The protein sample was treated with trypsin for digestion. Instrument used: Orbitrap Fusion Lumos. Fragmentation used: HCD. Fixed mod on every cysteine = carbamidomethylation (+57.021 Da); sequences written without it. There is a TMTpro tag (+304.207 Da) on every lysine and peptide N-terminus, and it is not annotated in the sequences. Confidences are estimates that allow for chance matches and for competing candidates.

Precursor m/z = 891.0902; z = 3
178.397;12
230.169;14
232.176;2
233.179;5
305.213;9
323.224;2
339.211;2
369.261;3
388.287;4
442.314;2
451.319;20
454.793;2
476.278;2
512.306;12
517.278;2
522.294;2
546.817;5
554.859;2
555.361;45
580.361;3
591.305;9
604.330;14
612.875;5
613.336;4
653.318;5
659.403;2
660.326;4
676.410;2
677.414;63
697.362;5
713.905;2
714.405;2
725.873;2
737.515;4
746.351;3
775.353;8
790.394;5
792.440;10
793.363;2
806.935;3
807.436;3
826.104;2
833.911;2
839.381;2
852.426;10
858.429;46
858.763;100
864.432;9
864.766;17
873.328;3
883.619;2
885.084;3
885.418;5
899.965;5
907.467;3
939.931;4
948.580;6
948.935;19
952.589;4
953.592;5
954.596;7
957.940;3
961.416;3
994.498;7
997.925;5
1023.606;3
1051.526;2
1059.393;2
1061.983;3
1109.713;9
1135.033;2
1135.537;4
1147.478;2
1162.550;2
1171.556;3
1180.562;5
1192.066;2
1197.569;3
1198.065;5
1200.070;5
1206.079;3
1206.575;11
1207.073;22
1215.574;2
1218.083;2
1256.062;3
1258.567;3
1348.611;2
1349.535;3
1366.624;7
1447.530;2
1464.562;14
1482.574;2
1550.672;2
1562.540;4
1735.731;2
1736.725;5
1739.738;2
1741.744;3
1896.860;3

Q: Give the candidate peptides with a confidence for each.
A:
* GNDS(+79.97)DGEGESDDPEKK, probability 0.99

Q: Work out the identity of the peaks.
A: [(305.213, "cleaved tag"), (442.314, "y2++"), (451.319, "y1"), (476.278, "b2"), (555.361, "y4++"), (591.305, "b3"), (612.875, "y5++"), (659.403, "internal PEK"), (660.326, "b4-H3PO4"), (713.905, "y7++"), (714.405, "y7++ 13C"), (775.353, "b5-H3PO4"), (806.935, "y9++"), (807.436, "y9++ 13C"), (858.429, "precursor-H3PO4+++"), (858.763, "precursor-H3PO4+++ 13C"), (873.328, "b5"), (883.619, "y2"), (885.084, "precursor-H2O+++"), (885.418, "precursor-NH3+++"), (899.965, "y11++"), (961.416, "b7-H3PO4"), (1059.393, "b7"), (1061.983, "b15-H3PO4++"), (1109.713, "y4"), (1147.478, "b9-H3PO4"), (1349.535, "b11-H3PO4"), (1464.562, "b12-H3PO4"), (1562.540, "b12")]

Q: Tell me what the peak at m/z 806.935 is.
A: The signal at m/z 806.935 corresponds to y9++, namely the last 9 residues (GESDDPEKK), charge 2+.

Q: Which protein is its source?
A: Vacuolar protein sorting-associated protein 4B (VPS4B, O75351), residues 99 to 114.

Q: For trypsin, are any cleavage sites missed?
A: 1, on the C-terminal side of K15.

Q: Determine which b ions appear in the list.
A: b2, b3, b5, b7 and b12.